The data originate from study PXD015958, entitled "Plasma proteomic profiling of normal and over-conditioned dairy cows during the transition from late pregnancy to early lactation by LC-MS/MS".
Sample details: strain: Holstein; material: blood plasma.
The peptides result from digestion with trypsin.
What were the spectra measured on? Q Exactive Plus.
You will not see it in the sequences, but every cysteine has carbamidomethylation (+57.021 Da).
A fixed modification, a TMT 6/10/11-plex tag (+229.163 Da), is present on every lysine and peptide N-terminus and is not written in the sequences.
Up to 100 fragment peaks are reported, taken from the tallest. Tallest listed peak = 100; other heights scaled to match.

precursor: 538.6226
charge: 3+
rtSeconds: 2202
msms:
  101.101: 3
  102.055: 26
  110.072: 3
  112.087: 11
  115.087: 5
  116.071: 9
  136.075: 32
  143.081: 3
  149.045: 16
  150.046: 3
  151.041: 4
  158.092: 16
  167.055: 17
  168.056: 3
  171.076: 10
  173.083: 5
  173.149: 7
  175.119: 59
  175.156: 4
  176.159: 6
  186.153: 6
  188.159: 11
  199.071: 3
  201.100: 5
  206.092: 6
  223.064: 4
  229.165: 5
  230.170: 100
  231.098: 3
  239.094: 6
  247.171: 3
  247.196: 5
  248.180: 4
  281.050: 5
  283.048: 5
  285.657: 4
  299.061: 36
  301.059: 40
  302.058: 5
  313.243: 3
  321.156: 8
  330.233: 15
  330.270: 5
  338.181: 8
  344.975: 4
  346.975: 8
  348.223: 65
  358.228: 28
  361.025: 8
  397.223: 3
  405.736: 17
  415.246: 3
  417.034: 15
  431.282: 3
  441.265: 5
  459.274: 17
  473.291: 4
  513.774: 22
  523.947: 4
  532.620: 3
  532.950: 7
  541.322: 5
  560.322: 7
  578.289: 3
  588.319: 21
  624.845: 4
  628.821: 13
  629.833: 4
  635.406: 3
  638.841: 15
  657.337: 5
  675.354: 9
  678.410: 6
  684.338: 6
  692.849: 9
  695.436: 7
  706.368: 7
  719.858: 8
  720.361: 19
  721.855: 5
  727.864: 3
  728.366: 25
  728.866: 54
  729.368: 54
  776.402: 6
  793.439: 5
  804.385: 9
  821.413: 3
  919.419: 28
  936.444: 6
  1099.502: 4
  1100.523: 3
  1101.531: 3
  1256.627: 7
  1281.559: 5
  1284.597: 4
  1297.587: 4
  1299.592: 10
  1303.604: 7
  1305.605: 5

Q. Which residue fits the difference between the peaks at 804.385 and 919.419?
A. gap=115.034; residue=aspartate (D); residue mass=115.027

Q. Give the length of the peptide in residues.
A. It contains 9 residues.

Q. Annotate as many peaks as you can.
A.
102.055	immonium E
112.087	immonium R-NH3
136.075	immonium Y
158.092	y1-NH3
175.119	y1
230.170	whole tag
231.098	internal TE
321.156	y2-NH3
330.233	a1
338.181	y2
348.223	y3++
358.228	b1
397.223	y4-NH3++
405.736	y4++
431.282	a2
441.265	b2-H2O
459.274	b2
473.291	internal DK
513.774	y6++
532.620	precursor-H2O+++
532.950	precursor-NH3+++
560.322	a3
578.289	y7++
588.319	b3
628.821	y8++
629.833	b7-H2O++
638.841	b7++
657.337	b4-H2O
675.354	b4
678.410	y3-NH3
695.436	y3
776.402	a5
793.439	y4-NH3
804.385	b5
919.419	b6
1256.627	y8

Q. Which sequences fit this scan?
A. QTESEDKYR
Reliability: firm, 99%
Also possible: nothing close

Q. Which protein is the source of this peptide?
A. Ig-like domain-containing protein (A0AAA9T0J6), residues 231 to 239; it is shared, with other genes numbering 1.